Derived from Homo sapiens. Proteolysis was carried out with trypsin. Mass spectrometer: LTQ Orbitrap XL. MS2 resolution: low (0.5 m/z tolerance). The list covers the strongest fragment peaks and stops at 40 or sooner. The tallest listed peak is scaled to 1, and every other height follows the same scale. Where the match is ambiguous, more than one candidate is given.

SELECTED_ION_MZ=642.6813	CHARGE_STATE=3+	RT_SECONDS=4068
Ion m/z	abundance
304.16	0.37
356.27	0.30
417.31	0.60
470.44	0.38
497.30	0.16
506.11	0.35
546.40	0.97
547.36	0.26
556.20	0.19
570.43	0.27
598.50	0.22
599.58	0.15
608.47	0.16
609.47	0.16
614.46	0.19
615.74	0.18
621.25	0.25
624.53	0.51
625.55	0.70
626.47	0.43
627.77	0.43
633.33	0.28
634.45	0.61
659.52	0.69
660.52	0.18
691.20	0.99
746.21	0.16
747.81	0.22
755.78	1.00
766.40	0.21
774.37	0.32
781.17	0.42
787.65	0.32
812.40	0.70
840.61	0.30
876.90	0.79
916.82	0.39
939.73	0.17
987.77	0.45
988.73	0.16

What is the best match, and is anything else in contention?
{"NLKGGLQEVAEQLELER": "99%"}

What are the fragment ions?
755.78: b14++
691.20: b13++
546.40: y4
876.90: b16++
812.40: b15++
659.52: y5
634.45: b12++
417.31: y3
987.77: y8
916.82: y7
470.44: b5 or b9++
304.16: y2
506.11: b10++
787.65: y6
356.27: b3
840.61: b8
570.43: b11++
547.36: y4 M+1
660.52: y5 M+1
939.73: b9
988.73: y8 M+1
608.47: y10++

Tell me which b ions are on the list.
b3, b8, b9, b10, b11, b12, b13, b14, b15 and b16.

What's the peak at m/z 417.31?
Identity of m/z 417.31: y3 - the last 3 residues (LER), charge 1+.